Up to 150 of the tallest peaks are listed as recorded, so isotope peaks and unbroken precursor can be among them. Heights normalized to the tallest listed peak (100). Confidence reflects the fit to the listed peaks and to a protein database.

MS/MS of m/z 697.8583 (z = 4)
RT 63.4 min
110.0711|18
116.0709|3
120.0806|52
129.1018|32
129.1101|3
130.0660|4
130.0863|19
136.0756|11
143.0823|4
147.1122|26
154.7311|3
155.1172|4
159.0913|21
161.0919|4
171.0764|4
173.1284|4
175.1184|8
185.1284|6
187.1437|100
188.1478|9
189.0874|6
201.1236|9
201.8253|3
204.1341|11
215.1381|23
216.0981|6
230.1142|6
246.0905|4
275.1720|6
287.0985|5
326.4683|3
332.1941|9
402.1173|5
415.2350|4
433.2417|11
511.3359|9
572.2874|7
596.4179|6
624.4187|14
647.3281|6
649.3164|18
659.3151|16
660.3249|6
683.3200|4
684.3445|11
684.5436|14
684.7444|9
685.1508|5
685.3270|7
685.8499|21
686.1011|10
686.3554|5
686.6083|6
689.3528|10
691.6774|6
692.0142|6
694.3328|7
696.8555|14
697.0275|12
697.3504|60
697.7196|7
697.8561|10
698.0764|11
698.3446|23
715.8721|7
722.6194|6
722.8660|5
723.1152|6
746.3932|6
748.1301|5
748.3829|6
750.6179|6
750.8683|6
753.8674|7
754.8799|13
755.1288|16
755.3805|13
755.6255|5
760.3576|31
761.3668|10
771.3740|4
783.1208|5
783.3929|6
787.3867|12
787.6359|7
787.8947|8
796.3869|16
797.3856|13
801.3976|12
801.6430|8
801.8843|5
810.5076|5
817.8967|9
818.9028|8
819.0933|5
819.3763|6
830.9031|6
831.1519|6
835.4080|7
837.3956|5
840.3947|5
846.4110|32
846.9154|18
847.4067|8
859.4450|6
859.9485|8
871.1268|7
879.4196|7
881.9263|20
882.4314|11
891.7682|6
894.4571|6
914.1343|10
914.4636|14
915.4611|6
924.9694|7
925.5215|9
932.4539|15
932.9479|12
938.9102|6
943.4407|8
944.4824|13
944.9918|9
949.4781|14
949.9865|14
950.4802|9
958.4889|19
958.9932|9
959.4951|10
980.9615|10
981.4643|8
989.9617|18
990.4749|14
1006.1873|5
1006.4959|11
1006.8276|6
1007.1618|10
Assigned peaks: 120.08 = imm F | 136.08 = imm Y | 159.09 = imm W | 175.12 = y_1 | 230.11 = internal-TAG | 511.34 = b_4 | 572.29 = y_4 | 624.42 = b_5 | 659.32 = y_5 | 689.35 = y_11^2 | 697.86 = prec^4 | 753.87 = y_12^2 | 760.36 = y_6 | 761.37 = y_6+i | 810.51 = b_6 | 817.90 = y_13^2 | 837.40 = y_14-H2O^2 | 846.41 = y_14^2 | 846.92 = y_14^2+i | 881.93 = y_15^2 | 882.43 = y_15^2+i | 925.52 = b_7 | 932.45 = y_16^2 | 932.95 = y_16^2+i | 943.44 = y_8-NH3 | 949.48 = b_16-H2O^2 | 949.99 = b_16-H2O^2+i | 950.48 = b_16-H2O^2+2i | 958.49 = b_16^2 | 958.99 = b_16^2+i | 959.50 = b_16^2+2i | 980.96 = y_17-H2O^2 | 981.46 = y_17-H2O^2+i | 989.96 = y_17^2
Proposed sequence: IRLQIWDTAGQERFNSITSAYYR
Confidence: confident, 99%
Molecular formula: C125H190N36O37 | Precursor mass error: -1.9 ppm | Explained intensity: 31% | Bond coverage: 14 of 22 | Precursor neutral mass: 2787.404 Da | Order taken from the database: I1-Q4, R13-S16, A20-Y22

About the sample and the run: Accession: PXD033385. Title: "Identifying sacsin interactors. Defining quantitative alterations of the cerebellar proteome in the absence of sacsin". Species in the dataset: Homo sapiens and Mus musculus. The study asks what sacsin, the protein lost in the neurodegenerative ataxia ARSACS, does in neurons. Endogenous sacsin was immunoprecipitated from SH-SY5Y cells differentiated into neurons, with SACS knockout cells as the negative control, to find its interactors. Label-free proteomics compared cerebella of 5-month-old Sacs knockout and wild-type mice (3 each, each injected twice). Sample details: strain: C57BL/6; material: cerebellum; genotype: wild type; extract: whole tissue lysate (8 M urea); method: Orbitrap Exploris 480. Protease for the digest: trypsin. How were the ions fragmented? By HCD.